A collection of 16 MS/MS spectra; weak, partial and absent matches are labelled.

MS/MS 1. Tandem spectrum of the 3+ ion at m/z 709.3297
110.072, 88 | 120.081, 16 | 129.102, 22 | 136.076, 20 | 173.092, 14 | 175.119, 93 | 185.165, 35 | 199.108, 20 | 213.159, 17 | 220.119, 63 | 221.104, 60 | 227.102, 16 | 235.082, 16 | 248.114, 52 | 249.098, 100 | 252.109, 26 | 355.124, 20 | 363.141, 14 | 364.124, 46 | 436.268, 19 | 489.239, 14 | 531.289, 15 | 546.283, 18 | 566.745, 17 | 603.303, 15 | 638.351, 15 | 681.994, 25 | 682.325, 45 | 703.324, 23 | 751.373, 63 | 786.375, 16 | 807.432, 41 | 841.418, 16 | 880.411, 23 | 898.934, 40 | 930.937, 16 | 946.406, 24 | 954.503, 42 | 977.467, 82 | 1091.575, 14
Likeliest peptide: QHDFFK[Carbamidomethyl]SAMPEGYVQER [outside chance] / QHDFFKSAM[Carbamidomethyl]PEGYVQER [outside chance]
Localization is not certain.
Marked peaks for the first candidate: 249.098 b2-NH3, 175.119 y1, 110.072 H immonium, 977.467 y8, 751.373 y6, 248.114 b2-H2O, 364.124 b3-NH3, 880.411 y7, 703.324 precursor-H2O^3+, 136.076 Y immonium, 199.108 int PE-CO, 566.745 b9-NH3^2+, 930.937 y15^2+, 227.102 int PE, 120.081 F immonium, 531.289 y4, 489.239 y8^2+, 363.141 b3-H2O

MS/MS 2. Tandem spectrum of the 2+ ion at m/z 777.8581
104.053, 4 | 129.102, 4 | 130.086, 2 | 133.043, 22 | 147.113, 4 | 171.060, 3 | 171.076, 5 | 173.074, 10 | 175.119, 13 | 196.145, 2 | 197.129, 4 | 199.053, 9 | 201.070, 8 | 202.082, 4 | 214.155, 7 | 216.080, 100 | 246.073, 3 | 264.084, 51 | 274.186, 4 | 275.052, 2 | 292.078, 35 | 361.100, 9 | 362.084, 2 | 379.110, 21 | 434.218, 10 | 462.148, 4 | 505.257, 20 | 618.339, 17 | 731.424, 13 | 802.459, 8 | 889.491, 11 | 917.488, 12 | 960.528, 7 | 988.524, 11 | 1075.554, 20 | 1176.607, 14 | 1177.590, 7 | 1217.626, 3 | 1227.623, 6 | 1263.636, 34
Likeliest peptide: C[Carbamidomethyl]MSTSAS[Formyl]ALLAC[Carbamidomethyl]VR [uncertain] / C[Carbamidomethyl]MSTS[Formyl]ASALLAC[Carbamidomethyl]VR [outside chance]
Localization is not certain.
Marked peaks for the first candidate: 264.084 a2, 292.078 b2, 1263.636 y12, 133.043 a1, 379.110 b3, 505.257 y4, 1075.554 y10, 618.339 y5, 1176.607 y11, 731.424 y6, 175.119 y1, 917.488 y8, 988.524 y9, 434.218 y3, 361.100 b3-H2O, 802.459 y7, 462.148 b4-H2O, 274.186 y2, 104.053 M immonium

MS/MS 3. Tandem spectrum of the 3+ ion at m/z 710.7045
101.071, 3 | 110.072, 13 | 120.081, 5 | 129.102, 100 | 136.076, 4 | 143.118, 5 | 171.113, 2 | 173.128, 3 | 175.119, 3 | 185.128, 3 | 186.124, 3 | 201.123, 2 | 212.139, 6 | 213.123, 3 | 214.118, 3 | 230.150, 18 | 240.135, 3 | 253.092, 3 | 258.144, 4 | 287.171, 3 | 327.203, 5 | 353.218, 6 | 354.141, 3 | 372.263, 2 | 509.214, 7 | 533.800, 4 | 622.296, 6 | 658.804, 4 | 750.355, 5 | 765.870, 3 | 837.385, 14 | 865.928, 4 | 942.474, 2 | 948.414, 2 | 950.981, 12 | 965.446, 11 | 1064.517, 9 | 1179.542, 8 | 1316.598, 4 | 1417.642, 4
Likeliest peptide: TKGLSILTHDVQSQLNM[Dioxidation]GR [probable]
PTMs: dioxidation on M17 | Mass error: +0.8 ppm
Marked peaks: 230.150 b2, 837.385 y7, 110.072 H immonium, 950.981 y17^2+, 965.446 y8, 1064.517 y9, 1179.542 y10, 509.214 y4, 212.139 b2-H2O, 622.296 y5, 143.118 int GL-CO, 750.355 y6, 258.144 int GLS, 1316.598 y11, 1417.642 y12, 658.804 y11^2+, 865.928 y15^2+, 533.800 b10^2+, 354.141 int THD, 175.119 y1, 287.171 b3, 765.870 y13^2+, 173.128 int LS-CO, 253.092 int HD, 101.071 Q immonium, 240.135 int GLS-H2O, 186.124 int KG, 213.123 b2-NH3, 171.113 int GL, 948.414 y8-NH3, 201.123 int LS, 942.474 y17-NH3^2+

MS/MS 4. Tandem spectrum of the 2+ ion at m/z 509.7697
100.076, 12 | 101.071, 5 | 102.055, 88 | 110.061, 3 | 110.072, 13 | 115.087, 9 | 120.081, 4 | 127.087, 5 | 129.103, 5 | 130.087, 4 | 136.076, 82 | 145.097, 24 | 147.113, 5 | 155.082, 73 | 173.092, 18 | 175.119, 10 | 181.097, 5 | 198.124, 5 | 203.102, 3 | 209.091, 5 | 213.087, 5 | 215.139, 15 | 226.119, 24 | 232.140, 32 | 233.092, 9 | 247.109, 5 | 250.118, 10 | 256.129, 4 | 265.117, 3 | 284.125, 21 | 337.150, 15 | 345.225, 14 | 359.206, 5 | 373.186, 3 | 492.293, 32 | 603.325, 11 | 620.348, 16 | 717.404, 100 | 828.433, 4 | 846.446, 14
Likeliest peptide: ATEPQFLGR [secure]
PTMs: none | Mass error: +0.5 ppm
Marked peaks: 717.404 y6, 102.055 E immonium, 155.082 b2-H2O, 232.140 y2, 492.293 y4, 145.097 a2, 226.119 int PQ, 284.125 b3-H2O, 173.092 b2, 620.348 y5, 345.225 y3, 846.446 y7, 603.325 y5-NH3, 175.119 y1, 101.071 Q immonium, 359.206 y6^2+, 198.124 int PQ-CO, 828.433 y7-H2O, 120.081 F immonium, 373.186 int PQF

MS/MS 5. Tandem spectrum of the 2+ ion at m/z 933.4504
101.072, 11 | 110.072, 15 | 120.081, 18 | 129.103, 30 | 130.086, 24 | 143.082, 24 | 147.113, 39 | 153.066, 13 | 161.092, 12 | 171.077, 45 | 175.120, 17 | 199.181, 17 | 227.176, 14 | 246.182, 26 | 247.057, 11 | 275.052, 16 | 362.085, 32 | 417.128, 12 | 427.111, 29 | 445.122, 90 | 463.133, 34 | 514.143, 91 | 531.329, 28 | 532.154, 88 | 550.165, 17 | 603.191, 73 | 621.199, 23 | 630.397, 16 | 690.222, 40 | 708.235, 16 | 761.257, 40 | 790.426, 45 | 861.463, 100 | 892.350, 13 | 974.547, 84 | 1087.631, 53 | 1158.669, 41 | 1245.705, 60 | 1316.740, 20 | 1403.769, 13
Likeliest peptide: C[Pyro-carbamidomethyl]MSTSASALLAC[Carbamidomethyl]VREVK [favoured]
Marked peaks: 861.463 y7, 445.122 b4-H2O, 532.154 b5-H2O, 974.547 y8, 603.191 b6-H2O, 1245.705 y11, 1087.631 y9, 790.426 y6, 1158.669 y10, 761.257 b8-H2O, 690.222 b7-H2O, 147.113 y1, 463.133 b4, 362.085 b3, 129.103 y1-H2O, 531.329 y4, 246.182 y2, 130.086 y1-NH3, 621.199 b6, 1316.740 y12, 199.181 int LL-CO, 550.165 b5, 275.052 b2, 708.235 b7, 630.397 y5, 227.176 int LL, 1403.769 y13, 892.350 b9, 247.057 a2

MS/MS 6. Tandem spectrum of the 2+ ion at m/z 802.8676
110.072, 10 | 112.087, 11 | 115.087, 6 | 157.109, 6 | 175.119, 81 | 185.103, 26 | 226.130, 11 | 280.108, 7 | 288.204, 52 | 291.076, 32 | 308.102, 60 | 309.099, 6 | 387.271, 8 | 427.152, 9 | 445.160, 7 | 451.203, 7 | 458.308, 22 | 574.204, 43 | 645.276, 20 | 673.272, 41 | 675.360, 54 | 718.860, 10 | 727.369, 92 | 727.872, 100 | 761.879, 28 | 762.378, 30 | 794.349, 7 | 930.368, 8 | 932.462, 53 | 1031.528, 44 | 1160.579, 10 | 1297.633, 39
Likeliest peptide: C[Trioxidation]RHEVEQGC[Carbamidomethyl]AVLR [probable]
PTMs: trioxidation on C1 and carbamidomethylation on C9 | Mass error: +0.7 ppm
Marked peaks: 727.872 y12^2+ iso1, 727.369 y12^2+, 175.119 y1, 308.102 b2, 675.360 y6, 932.462 y8, 288.204 y2, 1031.528 y9, 574.204 b4, 673.272 b5, 1297.633 y11, 291.076 b2-NH3, 458.308 y4, 645.276 a5, 112.087 R-NH3 immonium, 1160.579 y10, 110.072 H immonium, 718.860 y12-NH3^2+, 427.152 b3-H2O, 387.271 y3, 930.368 b7, 794.349 precursor-NH3^2+, 280.108 a2, 445.160 b3, 157.109 y1-H2O

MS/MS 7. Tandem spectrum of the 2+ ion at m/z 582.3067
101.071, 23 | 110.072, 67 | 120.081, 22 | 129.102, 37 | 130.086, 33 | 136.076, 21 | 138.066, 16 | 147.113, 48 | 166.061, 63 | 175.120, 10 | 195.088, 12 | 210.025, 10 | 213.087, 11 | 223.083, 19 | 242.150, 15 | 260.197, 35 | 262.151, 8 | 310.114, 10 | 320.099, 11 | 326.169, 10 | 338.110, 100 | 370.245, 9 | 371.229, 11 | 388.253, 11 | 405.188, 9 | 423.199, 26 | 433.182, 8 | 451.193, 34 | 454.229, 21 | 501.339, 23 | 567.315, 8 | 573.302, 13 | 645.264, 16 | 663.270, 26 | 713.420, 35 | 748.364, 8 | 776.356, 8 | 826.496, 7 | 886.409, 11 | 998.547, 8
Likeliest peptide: [Formyl]-HGDLPDIQIK [probable]
PTMs: formylation on the N-terminus | Mass error: +0.5 ppm
Marked peaks: 338.110 b3, 110.072 H immonium, 166.061 b1, 147.113 y1, 129.102 y1-H2O, 713.420 y6, 260.197 y2, 451.193 b4, 130.086 y1-NH3, 423.199 a4, 663.270 b6, 101.071 Q immonium, 501.339 y4, 454.229 int PDIQ, 223.083 b2, 645.264 b6-H2O, 138.066 a1, 242.150 int IQ, 573.302 precursor-H2O^2+, 195.088 a2, 886.409 b8-H2O, 320.099 b3-H2O, 388.253 y3, 371.229 y3-NH3, 213.087 int PD, 326.169 int DLP, 310.114 a3, 370.245 y3-H2O, 998.547 y9, 433.182 b4-H2O, 567.315 int PDIQI, 748.364 a7, 776.356 b7, 826.496 y7

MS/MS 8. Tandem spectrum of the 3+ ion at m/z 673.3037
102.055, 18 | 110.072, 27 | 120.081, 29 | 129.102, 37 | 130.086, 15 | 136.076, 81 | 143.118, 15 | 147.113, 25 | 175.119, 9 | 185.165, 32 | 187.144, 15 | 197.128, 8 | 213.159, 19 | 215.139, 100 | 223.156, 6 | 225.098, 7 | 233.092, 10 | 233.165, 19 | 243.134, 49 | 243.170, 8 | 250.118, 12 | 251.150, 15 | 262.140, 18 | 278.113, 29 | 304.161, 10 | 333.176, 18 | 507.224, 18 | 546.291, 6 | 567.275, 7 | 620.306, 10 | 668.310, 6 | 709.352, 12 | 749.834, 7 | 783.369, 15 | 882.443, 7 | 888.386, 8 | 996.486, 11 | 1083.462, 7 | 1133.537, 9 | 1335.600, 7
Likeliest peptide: LEYNYNS[Formyl]HNVYIM[Oxidation]ADK [outside chance]
Marked peaks: 215.139 a2, 136.076 Y immonium, 243.134 b2, 129.102 y1-H2O, 278.113 int YN, 110.072 H immonium, 147.113 y1, 262.140 y2, 333.176 y3, 102.055 E immonium, 130.086 y1-NH3, 250.118 int YN-CO, 888.386 y14^2+, 749.834 y12^2+, 1335.600 y11

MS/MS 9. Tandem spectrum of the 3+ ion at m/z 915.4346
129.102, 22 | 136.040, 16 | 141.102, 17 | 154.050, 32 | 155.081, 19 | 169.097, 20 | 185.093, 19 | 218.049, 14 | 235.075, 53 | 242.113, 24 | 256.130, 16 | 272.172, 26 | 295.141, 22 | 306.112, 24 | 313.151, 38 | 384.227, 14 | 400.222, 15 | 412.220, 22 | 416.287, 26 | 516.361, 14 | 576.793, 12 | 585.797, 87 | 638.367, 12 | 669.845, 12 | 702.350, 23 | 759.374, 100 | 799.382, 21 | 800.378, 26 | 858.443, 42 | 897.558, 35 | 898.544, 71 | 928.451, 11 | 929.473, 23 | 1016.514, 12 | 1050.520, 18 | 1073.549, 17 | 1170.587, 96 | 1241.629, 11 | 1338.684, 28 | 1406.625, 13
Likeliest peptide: PIHC[Carbamidomethyl]GVRFGAGC[Carbamidomethyl]GMGFGDGRGVGLGPR [outside chance]
Marked peaks: 1170.587 y12-NH3, 585.797 y12-NH3^2+, 272.172 y2, 638.367 y7-NH3, 576.793 b11^2+

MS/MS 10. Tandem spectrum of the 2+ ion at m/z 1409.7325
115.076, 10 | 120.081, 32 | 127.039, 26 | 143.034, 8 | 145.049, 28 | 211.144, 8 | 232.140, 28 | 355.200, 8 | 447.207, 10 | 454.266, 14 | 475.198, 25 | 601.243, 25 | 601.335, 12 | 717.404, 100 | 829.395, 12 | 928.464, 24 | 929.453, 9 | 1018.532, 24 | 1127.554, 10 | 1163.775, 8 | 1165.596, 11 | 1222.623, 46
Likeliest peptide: C[Pyro-carbamidomethyl]ALFSGPLVQAVSALVGFATEPQFLGR [outside chance]
Marked peaks: 717.404 y6, 1222.623 y11, 120.081 F immonium, 232.140 y2, 601.243 b6-H2O, 475.198 b4, 1018.532 y9, 928.464 b9, 829.395 b8, 1165.596 y10, 1127.554 b11, 447.207 a4, 355.200 int SGPL, 211.144 int PL

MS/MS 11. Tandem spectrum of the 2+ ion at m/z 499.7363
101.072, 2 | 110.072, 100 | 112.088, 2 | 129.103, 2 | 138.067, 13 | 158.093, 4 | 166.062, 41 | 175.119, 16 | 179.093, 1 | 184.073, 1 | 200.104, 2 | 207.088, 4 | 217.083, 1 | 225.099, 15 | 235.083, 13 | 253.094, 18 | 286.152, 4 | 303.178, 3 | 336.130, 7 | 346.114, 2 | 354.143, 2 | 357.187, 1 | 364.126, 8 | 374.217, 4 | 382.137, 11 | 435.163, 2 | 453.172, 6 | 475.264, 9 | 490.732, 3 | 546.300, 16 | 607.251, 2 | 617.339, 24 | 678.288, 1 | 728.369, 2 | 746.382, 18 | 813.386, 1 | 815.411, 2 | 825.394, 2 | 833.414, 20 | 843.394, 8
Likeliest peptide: [Formyl]-HSEAATAQR [probable]
PTMs: formylation on the N-terminus | Mass error: +0.3 ppm
Marked peaks: 110.072 H immonium, 166.062 b1, 617.339 y6, 833.414 y8, 253.094 b2, 746.382 y7, 175.119 y1, 546.300 y5, 225.099 a2, 235.083 b2-H2O, 138.067 a1, 382.137 b3, 475.264 y4, 364.126 b3-H2O, 453.172 b4, 374.217 y3, 286.152 y2-NH3, 158.093 y1-NH3, 490.732 precursor-H2O^2+, 303.178 y2, 435.163 b4-H2O, 607.251 b6-H2O, 354.143 a3, 101.072 Q immonium, 728.369 y7-H2O, 200.104 int AQ, 112.088 R-NH3 immonium, 815.411 y8-H2O, 217.083 int SE, 357.187 y3-NH3, 678.288 b7-H2O

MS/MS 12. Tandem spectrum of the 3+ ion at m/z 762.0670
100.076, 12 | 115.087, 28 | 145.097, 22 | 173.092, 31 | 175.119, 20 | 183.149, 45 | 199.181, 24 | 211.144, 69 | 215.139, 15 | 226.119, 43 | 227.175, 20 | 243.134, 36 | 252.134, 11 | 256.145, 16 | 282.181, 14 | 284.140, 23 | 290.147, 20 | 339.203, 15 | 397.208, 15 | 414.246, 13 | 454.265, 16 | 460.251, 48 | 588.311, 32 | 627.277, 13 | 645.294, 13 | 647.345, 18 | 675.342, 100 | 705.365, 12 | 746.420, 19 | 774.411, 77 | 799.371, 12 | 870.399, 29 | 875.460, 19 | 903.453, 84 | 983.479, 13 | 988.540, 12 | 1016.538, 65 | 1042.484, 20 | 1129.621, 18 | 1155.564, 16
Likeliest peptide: ATPLADM[Oxidation]TPQLLLEVSQGLS[Formyl]R [probable]
PTMs: oxidation on M7 and formylation on S20 | Mass error: +0.5 ppm
Marked peaks: 675.342 y6, 903.453 y8, 774.411 y7, 211.144 int PL, 1016.538 y9, 460.251 y4, 183.149 int PL-CO, 226.119 int PQ, 243.134 int LE, 588.311 y5, 173.092 b2, 199.181 int LL-CO, 145.097 a2, 290.147 y2, 175.119 y1, 227.175 int LL, 1042.484 b10, 1129.621 y10, 1155.564 b11, 454.265 b5, 339.203 int PQL, 215.139 int LE-CO, 397.208 int PLAD, 282.181 int PLA, 645.294 int PLADM[Oxidation]T, 799.371 b8-H2O, 252.134 b3-H2O

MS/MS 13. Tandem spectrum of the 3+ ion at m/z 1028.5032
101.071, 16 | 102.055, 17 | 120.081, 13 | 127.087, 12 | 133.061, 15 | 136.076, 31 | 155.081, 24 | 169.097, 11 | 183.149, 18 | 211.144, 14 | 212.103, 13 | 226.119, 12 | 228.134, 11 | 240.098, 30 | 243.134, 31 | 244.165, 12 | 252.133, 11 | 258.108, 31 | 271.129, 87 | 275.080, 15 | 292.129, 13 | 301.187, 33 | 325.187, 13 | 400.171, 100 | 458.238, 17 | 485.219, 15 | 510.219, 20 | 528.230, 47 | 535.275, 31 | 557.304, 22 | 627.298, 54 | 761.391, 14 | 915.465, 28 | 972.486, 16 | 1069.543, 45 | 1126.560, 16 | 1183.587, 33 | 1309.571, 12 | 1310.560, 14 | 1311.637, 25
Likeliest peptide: [Formyl]-ELEQVC[Carbamidomethyl]NPIISGLYQGAGGPGPGGFGAQGPK [uncertain]
Marked peaks: 400.171 b3, 271.129 b2, 627.298 b5, 528.230 b4, 1069.543 y12, 1183.587 y14, 301.187 y3, 258.108 int EQ, 136.076 Y immonium, 243.134 a2, 535.275 y12^2+, 240.098 int EQ-H2O, 915.465 y10, 155.081 int GP, 557.304 y6, 510.219 b4-H2O, 183.149 int PI-CO, 102.055 E immonium, 458.238 y10^2+, 972.486 y11, 1126.560 y13, 101.071 Q immonium, 485.219 int C[Carbamidomethyl]NPI, 275.080 int C[Carbamidomethyl]N, 211.144 int PI, 761.391 y8, 325.187 int NPI, 212.103 int NP, 292.129 int YQ, 120.081 F immonium, 127.087 int GP-CO, 244.165 y2, 252.133 int PGP, 228.134 int QV

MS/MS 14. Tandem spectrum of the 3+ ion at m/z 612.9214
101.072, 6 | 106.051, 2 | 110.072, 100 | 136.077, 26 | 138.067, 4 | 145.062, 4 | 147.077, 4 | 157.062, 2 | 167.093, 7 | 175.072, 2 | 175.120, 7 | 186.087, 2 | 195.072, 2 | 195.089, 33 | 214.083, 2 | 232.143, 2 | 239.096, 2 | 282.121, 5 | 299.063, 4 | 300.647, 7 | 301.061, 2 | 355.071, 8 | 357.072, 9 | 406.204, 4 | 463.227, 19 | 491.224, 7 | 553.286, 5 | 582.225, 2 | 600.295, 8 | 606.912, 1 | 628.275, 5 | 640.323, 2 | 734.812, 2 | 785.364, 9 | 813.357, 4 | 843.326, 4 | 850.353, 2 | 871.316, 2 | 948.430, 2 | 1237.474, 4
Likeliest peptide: HGSSSGSS[Formyl]SSYGQHGSGSR [outside chance] / HGSSSGSSS[Formyl]SYGQHGSGSR [outside chance] / HGSSSGSSSS[Formyl]YGQHGSGSR [outside chance]
Localization is not certain.
Marked peaks for the first candidate: 110.072 H immonium, 195.089 b2, 136.077 Y immonium, 463.227 y5, 785.364 y8, 600.295 y6, 300.647 y6^2+, 175.120 y1, 167.093 a2, 101.072 Q immonium, 282.121 b3, 406.204 y4, 1237.474 b13, 145.062 int GS, 147.077 int SS-CO, 850.353 y18^2+, 157.062 int SS-H2O, 186.087 int GQ, 175.072 int SS, 948.430 y9, 582.225 b7-H2O, 871.316 b10-H2O, 734.812 y15^2+, 606.912 precursor-H2O^3+

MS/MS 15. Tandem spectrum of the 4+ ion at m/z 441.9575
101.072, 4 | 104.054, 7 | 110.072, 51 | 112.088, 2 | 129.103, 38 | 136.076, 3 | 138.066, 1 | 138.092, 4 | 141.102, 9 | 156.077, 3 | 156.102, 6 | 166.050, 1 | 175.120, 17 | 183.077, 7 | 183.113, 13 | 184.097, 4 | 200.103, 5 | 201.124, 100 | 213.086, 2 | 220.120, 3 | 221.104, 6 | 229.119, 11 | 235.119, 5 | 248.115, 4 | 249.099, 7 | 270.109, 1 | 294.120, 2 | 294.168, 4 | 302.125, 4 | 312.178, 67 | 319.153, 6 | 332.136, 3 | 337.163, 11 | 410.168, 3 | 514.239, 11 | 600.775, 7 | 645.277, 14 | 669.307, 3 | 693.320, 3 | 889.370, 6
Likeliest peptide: DLAQHPDGGAK[Methyl]M[Oxidation]SDHR [outside chance] / DLAQHPD[Methyl]GGAKM[Oxidation]SDHR [outside chance] / DLAQHP[Oxidation]DGGAK[Methyl]MSDHR [outside chance]
Localization is not certain.
Marked peaks for the first candidate: 201.124 a2, 312.178 y2, 110.072 H immonium, 175.120 y1, 514.239 y4, 229.119 b2, 337.163 int AQH, 600.775 y11^2+, 104.054 M immonium, 200.103 int AQ, 235.119 int HP, 101.072 Q immonium, 294.168 y2-H2O, 669.307 y12^2+, 112.088 R-NH3 immonium, 213.086 int PD, 270.109 int PDG

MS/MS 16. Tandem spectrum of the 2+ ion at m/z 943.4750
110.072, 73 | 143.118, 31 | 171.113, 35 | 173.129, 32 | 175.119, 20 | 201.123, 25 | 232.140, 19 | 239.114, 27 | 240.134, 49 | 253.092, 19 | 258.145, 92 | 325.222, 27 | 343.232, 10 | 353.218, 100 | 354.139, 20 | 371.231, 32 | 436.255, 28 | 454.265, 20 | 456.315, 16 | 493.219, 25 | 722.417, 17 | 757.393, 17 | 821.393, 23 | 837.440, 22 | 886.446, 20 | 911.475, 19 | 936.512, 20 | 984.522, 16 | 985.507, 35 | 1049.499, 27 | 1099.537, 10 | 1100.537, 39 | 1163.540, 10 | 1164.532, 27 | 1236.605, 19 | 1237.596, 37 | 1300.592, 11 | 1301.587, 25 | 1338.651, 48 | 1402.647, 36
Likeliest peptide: GLSILTHDVQ[Deamidated]SQLNM[Oxidation]GR [probable]
PTMs: deamidation on Q10 and oxidation on M15 | Mass error: -0.5 ppm
Marked peaks: 353.218 b4-H2O, 258.145 b3, 110.072 H immonium, 240.134 b3-H2O, 1100.537 y10-CH4SO, 1237.596 y11-CH4SO, 1402.647 y12, 171.113 b2, 985.507 y9-CH4SO, 371.231 b4, 173.129 int LS-CO, 143.118 a2, 1164.532 y10, 1049.499 y9, 239.114 int TH, 493.219 y4, 1301.587 y11, 201.123 int LS, 821.393 y7, 837.440 b8, 354.139 int THD, 175.119 y1, 936.512 b9, 911.475 precursor-CH4SO^2+, 232.140 y2, 253.092 int HD, 757.393 y7-CH4SO, 722.417 b7, 343.232 a4

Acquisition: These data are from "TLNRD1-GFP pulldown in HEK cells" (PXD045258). Organism(s): Homo sapiens. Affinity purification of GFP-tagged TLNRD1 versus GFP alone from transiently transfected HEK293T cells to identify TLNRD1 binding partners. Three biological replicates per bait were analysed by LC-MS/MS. Sample conditions: strain: HEK293T; material: cell lysate; genotype: transient expression of GFP-TLNRD1; treatment: GFP-TLNRD1 bait; medium: DMEM with 10% fetal bovine serum; extract: GFP-Trap pulldown. Peptides were produced with trypsin as the protease. The measurements used Orbitrap Fusion Lumos as the mass spectrometer and HCD for fragmentation.